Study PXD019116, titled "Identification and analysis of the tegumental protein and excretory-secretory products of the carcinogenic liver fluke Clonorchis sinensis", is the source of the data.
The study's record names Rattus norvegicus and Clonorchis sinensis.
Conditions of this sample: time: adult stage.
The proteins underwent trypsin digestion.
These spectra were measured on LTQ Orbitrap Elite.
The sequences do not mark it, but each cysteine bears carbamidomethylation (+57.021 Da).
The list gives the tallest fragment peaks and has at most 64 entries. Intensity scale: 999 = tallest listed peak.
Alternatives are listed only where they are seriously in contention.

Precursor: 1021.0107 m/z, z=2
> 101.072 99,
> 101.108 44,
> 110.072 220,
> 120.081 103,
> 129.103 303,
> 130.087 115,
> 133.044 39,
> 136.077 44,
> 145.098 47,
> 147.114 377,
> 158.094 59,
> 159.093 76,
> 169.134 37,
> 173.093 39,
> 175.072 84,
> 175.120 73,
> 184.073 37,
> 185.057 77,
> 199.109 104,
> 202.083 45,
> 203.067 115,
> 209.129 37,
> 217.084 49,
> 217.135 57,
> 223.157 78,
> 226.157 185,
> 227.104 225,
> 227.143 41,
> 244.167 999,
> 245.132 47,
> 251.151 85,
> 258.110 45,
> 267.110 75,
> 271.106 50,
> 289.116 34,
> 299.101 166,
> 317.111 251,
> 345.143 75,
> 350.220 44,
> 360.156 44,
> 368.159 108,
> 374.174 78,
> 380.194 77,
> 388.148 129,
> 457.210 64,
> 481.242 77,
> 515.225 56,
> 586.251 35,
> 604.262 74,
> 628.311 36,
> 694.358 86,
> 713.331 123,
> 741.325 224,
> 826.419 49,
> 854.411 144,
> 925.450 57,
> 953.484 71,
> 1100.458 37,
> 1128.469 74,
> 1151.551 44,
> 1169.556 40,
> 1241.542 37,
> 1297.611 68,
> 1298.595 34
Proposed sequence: DSNAPEFTEHIVSEQIPK [probable]
PTMs: none
Formula: C89H137N23O32
Error: +13.1 ppm
Cleavages seen: 7 of 17
Residues the ladder does not order: D1-S2, P5-H10, V12-I16
Explained peaks: 244.17 -> y2 | 147.11 -> y1 | 129.10 -> y1-H2O | 317.11 -> b3 | 227.10 -> internal-PE | 741.33 -> internal-PEFTEH | 110.07 -> immonium H | 226.16 -> y2-H2O | 299.10 -> b3-H2O | 388.15 -> b4 | 130.09 -> y1-NH3 | 203.07 -> b2 | 368.16 -> internal-TEH | 199.11 -> internal-PE-CO | 120.08 -> immonium F | 101.07 -> immonium Q | 251.15 -> internal-HI | 175.07 -> a2 | 223.16 -> internal-HI-CO | 374.17 -> internal-PEF | 380.19 -> internal-EHI | 481.24 -> internal-TEHI | 185.06 -> b2-H2O | 345.14 -> internal-SEQ | 267.11 -> internal-EH | 1128.47 -> b10 | 604.26 -> internal-PEFTE | 515.23 -> internal-FTEH | 217.08 -> internal-SE | 258.11 -> internal-EQ | 202.08 -> internal-SN | 101.11 -> immonium K | 350.22 -> internal-HIV | 360.16 -> a4 | 227.14 -> y2-NH3 | 1241.54 -> b11 | 184.07 -> internal-SN-H2O | 289.12 -> a3